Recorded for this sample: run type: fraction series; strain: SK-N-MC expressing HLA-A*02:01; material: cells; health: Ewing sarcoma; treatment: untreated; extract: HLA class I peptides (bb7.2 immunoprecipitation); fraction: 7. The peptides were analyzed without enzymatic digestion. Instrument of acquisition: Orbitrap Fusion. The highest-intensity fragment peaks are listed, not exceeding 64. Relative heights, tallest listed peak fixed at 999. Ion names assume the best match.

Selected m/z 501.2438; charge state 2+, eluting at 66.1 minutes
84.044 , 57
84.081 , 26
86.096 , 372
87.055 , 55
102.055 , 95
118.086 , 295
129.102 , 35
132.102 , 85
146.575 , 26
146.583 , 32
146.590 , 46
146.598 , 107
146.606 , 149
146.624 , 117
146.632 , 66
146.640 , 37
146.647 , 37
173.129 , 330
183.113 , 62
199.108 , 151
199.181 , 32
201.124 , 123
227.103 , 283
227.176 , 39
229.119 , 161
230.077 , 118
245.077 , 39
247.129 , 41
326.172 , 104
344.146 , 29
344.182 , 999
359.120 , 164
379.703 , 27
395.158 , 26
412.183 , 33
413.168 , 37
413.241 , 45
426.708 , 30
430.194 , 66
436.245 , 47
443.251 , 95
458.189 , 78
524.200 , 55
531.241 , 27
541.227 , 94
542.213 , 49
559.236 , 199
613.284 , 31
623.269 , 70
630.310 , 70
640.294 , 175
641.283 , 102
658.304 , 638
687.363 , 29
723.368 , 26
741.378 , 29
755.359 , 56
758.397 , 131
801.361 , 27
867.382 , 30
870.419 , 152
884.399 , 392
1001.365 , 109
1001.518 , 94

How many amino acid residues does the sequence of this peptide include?
The peptide has 9 residues.

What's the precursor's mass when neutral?
1000.473 Da, calculated as (m/z − 1.00728) × 2.

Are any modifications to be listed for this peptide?
No, none.

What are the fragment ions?
* 118.086 = y(1) +V
* 247.129 = y(2) +E
* 344.182 = y(3) +P
* 443.251 = y(4) +V
* 801.361 = y(7) +NDE
* 201.124 = b(2) +SL
* 430.194 = b(4) +ND
* 559.236 = b(5) +E
* 658.304 = b(6) +V
* 755.359 = b(7) +P
* 884.399 = b(8) +E
* 229.119 = y(2)-H2O
* 326.172 = y(3)-H2O
* 183.113 = b(2)-H2O
* 412.183 = b(4)-H2O
* 413.168 = b(4)-NH3
* 541.227 = b(5)-H2O
* 542.213 = b(5)-NH3
* 640.294 = b(6)-H2O
* 641.283 = b(6)-NH3
* 867.382 = b(8)-NH3
* 173.129 = a(2)
* 531.241 = a(5)
* 630.310 = a(6)
* 199.108 = internal PE-CO
* 227.103 = internal PE
* 230.077 = internal ND
* 245.077 = internal DE
* 344.146 = internal DEV
* 359.120 = internal NDE
* 458.189 = internal NDEV
* 84.044 = Imm-E-H2O
* 86.096 = Imm-L/I
* 87.055 = Imm-N
* 102.055 = Imm-E

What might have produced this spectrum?
SLNDEVPEV
How sure: almost certain, 99%